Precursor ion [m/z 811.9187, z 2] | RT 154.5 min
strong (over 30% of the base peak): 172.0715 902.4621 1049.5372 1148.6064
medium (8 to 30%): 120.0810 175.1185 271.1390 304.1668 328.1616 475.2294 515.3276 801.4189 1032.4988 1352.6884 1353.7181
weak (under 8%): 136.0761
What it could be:
* GNVGFVFTNGDLGAVR - 99%
Matched intensity: 94%; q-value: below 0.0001; Protein match: 60S acidic ribosomal protein P0 (THAPSDRAFT_25812, B8CG46); Order not fixed by the main ion series: G1-N2, N9-D11, L12-V15
Fragment matches:
175.1185: y_1
515.3276: y_5
801.4189: y_8
902.4621: y_9
1049.5372: y_10
1148.6064: y_11
1352.6884: y_13
172.0715: b_2
271.1390: b_3
328.1616: b_4
475.2294: b_5
1032.4988: y_10-NH3
304.1668: internal VGF
120.0810: imm F

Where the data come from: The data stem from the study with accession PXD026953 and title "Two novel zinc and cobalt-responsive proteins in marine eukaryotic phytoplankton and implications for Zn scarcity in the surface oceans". The protease here was trypsin. Data acquired on Q Exactive.